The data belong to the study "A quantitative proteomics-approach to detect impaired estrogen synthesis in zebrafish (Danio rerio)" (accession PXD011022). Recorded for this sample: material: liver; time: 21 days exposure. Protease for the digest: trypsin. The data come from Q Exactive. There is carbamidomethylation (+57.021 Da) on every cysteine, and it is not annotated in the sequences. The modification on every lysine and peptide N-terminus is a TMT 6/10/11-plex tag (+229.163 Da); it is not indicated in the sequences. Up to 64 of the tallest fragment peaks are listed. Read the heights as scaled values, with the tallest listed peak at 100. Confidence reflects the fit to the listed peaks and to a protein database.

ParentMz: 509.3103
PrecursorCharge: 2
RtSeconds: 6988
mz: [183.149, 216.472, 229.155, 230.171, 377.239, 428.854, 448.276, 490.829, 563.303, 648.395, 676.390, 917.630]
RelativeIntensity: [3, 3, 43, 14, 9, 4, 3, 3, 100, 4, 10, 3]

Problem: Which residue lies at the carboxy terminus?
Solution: The residue is leucine or isoleucine (L/I).

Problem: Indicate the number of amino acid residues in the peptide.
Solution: The peptide has 7 residues.

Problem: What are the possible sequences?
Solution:
- FADILPI, probability 98%

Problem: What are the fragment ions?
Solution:
* 563.303 = b3
* 229.155 = y2
* 230.171 = whole tag
* 676.390 = b4
* 377.239 = b1
* 648.395 = a4
* 448.276 = b2

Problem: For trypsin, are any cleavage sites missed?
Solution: Missed sites: 0.